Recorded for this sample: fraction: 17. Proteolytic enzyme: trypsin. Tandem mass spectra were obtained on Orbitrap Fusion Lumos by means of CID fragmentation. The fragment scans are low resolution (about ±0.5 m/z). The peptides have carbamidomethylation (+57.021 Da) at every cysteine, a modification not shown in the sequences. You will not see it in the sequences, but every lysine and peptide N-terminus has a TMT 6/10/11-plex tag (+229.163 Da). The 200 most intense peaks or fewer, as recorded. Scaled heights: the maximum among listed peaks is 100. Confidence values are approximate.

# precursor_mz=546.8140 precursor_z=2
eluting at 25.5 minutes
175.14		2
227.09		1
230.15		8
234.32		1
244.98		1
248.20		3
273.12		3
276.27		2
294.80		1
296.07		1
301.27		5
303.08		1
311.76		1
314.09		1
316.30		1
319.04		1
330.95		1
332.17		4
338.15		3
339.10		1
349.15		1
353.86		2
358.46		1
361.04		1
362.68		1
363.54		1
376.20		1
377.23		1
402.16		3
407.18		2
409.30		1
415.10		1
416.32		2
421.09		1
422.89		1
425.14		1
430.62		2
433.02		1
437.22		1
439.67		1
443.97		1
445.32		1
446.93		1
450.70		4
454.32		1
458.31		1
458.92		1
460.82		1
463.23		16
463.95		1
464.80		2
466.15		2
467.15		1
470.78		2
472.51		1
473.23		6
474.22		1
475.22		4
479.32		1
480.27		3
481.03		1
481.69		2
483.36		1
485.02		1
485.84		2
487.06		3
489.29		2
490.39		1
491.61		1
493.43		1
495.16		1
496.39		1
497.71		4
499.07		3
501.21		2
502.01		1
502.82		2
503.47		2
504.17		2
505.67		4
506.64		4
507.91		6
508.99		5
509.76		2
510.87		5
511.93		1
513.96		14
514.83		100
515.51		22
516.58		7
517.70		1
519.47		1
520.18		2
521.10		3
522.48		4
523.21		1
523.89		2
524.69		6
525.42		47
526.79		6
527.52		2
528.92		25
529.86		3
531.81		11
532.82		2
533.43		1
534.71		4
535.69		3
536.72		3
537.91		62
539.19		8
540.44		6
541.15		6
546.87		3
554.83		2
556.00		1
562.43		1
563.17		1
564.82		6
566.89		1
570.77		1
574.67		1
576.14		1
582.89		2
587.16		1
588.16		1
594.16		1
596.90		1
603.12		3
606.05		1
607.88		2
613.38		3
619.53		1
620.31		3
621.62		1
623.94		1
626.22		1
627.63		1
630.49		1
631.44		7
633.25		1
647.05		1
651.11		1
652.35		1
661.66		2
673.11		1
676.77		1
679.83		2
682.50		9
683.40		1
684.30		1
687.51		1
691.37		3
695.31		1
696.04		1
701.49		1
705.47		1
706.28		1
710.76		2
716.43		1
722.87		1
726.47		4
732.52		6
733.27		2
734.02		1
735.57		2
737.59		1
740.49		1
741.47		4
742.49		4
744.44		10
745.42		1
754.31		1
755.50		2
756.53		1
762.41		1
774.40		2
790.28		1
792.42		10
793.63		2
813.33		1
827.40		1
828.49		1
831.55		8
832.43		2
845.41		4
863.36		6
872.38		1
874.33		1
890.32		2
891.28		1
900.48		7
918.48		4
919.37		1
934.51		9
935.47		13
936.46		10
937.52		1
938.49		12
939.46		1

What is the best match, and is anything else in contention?
ATAASLSSR
Conf.: 99%

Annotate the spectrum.
- y1 +R, 175.14
- y6, 620.31
- y7 +A, 691.37
- y8 +T, 792.42
- b1 +A, 301.27
- b2 +T, 402.16
- b3 +A, 473.23
- b5 +AS, 631.44
- b6 +L, 744.44
- b7 +S, 831.55
- b8 +S, 918.48
- y3-NH3, 332.17
- b5-H2O, 613.38
- b6-H2O, 726.47
- b8-H2O, 900.48
- a1, 273.12
- precursor-H2O^2+, 537.91
- b3 isotope, 474.22
- b6 isotope, 745.42
- b7 isotope, 832.43
- b8 isotope, 919.37

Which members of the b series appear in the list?
b1, b2, b3, b5, b6, b7 and b8.

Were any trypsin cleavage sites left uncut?
Missed cleavages: none.

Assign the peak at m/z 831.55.
mz=831.55; ion=b7; description=the first 7 residues (ATAASLS), charge 1+

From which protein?
Centrosome-associated protein 350 (CEP350, Q5VT06), residues 830 to 838.